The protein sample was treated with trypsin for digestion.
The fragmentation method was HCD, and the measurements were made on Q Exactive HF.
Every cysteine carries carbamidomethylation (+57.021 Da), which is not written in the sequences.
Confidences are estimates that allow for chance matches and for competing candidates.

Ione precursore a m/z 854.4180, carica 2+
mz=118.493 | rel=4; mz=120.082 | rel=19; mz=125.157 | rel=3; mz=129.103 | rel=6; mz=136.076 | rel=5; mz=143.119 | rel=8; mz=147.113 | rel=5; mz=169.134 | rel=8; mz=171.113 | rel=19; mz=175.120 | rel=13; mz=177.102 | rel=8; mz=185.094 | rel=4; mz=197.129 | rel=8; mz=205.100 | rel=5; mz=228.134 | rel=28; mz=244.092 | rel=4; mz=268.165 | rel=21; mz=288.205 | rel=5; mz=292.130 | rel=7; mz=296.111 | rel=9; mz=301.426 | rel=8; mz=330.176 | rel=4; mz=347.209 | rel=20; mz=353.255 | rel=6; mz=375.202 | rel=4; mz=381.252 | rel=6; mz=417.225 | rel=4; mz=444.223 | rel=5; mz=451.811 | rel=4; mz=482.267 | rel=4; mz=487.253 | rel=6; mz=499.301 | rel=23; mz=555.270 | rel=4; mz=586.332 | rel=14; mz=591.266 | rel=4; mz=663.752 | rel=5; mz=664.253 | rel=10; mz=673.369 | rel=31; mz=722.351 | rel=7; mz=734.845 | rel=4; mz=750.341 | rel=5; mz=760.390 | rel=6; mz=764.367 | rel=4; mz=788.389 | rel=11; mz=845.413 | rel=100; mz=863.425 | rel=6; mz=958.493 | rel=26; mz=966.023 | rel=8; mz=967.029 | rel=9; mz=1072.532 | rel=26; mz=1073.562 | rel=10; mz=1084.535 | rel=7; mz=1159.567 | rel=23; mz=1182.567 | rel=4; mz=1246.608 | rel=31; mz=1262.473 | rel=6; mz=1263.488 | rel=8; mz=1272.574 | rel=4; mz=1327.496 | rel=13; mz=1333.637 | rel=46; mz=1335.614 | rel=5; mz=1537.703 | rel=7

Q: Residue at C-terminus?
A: Arginine (R).

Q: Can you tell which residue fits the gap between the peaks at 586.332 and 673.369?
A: Observed difference: 87.037. Matching residue: serine (S). Residue mass: 87.032.

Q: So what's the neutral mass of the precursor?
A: Mass (neutral) 1706.821 Da, computed as (m/z − 1.00728) × 2.

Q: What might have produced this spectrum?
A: VAGFSSSNLGDSSPNIR
Conf.: almost certain, 99%

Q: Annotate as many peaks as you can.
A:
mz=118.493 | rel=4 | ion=?; mz=120.082 | rel=19 | ion=imm(F); mz=125.157 | rel=3 | ion=?; mz=129.103 | rel=6 | ion=?; mz=136.076 | rel=5 | ion=?; mz=143.119 | rel=8 | ion=a2; mz=147.113 | rel=5 | ion=?; mz=169.134 | rel=8 | ion=?; mz=171.113 | rel=19 | ion=b2; mz=175.120 | rel=13 | ion=y1; mz=177.102 | rel=8 | ion=?; mz=185.094 | rel=4 | ion=internal-SP; mz=197.129 | rel=8 | ion=?; mz=205.100 | rel=5 | ion=?; mz=228.134 | rel=28 | ion=b3; mz=244.092 | rel=4 | ion=?; mz=268.165 | rel=21 | ion=?; mz=288.205 | rel=5 | ion=y2; mz=292.130 | rel=7 | ion=internal-GFS; mz=296.111 | rel=9 | ion=?; mz=301.426 | rel=8 | ion=?; mz=330.176 | rel=4 | ion=?; mz=347.209 | rel=20 | ion=a4; mz=353.255 | rel=6 | ion=?; mz=375.202 | rel=4 | ion=b4; mz=381.252 | rel=6 | ion=?; mz=417.225 | rel=4 | ion=?; mz=444.223 | rel=5 | ion=b5-H2O; mz=451.811 | rel=4 | ion=?; mz=482.267 | rel=4 | ion=y4-NH3; mz=487.253 | rel=6 | ion=?; mz=499.301 | rel=23 | ion=y4; mz=555.270 | rel=4 | ion=?; mz=586.332 | rel=14 | ion=y5; mz=591.266 | rel=4 | ion=?; mz=663.752 | rel=5 | ion=?; mz=664.253 | rel=10 | ion=?; mz=673.369 | rel=31 | ion=y6; mz=722.351 | rel=7 | ion=a8; mz=734.845 | rel=4 | ion=?; mz=750.341 | rel=5 | ion=b8; mz=760.390 | rel=6 | ion=?; mz=764.367 | rel=4 | ion=?; mz=788.389 | rel=11 | ion=y7; mz=845.413 | rel=100 | ion=y8; mz=863.425 | rel=6 | ion=b9; mz=958.493 | rel=26 | ion=y9; mz=966.023 | rel=8 | ion=?; mz=967.029 | rel=9 | ion=?; mz=1072.532 | rel=26 | ion=y10; mz=1073.562 | rel=10 | ion=?; mz=1084.535 | rel=7 | ion=?; mz=1159.567 | rel=23 | ion=y11; mz=1182.567 | rel=4 | ion=?; mz=1246.608 | rel=31 | ion=y12; mz=1262.473 | rel=6 | ion=?; mz=1263.488 | rel=8 | ion=?; mz=1272.574 | rel=4 | ion=?; mz=1327.496 | rel=13 | ion=?; mz=1333.637 | rel=46 | ion=y13; mz=1335.614 | rel=5 | ion=?; mz=1537.703 | rel=7 | ion=y15

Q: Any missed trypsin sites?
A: None were missed.

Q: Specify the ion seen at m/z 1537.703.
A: The m/z 1537.703 peak is y15, meaning the last 15 residues (GFSSSNLGDSSPNIR), charge 1+.

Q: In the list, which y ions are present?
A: y1, y2, y4, y5, y6, y7, y8, y9, y10, y11, y12, y13 and y15.